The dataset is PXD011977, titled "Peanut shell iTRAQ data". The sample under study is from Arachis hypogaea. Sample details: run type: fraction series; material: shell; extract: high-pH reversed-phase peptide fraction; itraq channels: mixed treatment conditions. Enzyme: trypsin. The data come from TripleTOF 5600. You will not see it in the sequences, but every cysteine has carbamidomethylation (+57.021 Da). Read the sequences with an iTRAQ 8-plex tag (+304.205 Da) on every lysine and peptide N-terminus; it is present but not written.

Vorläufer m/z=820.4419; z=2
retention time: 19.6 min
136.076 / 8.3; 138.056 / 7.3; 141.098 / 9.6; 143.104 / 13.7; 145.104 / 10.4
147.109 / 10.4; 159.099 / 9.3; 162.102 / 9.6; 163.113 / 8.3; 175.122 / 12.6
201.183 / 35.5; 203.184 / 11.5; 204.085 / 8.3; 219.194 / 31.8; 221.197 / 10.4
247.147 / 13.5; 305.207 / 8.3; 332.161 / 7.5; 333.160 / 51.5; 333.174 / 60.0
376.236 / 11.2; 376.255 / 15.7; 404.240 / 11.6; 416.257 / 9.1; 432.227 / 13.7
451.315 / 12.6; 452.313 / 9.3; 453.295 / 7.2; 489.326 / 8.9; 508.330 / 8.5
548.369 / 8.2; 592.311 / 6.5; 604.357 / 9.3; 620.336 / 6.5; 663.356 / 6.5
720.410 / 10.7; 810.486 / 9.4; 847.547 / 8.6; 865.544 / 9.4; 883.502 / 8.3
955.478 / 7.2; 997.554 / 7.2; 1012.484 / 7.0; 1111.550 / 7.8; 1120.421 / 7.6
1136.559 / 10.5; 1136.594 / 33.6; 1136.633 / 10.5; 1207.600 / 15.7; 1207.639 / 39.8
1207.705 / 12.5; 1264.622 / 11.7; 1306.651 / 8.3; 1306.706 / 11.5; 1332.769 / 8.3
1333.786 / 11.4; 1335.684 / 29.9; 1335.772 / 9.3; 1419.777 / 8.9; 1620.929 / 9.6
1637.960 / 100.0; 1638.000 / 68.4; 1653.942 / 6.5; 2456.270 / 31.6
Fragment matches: 136.08 imm(Y), 175.12 y1, 376.26 b1, 416.26 y3, 1012.48 b7, 1111.55 b8, 1207.60 b9-NH3, 1207.64 y10, 1264.62 y11
Putative peptide: AGCYAANVIIQR
Match probability: 0.90
Modified residues: only the fixed ones
Monoisotopic mass: 1638.8819 Da
Precursor mass error: -7.7 ppm
Explained intensity: 13%
Bond coverage: 6 of 11
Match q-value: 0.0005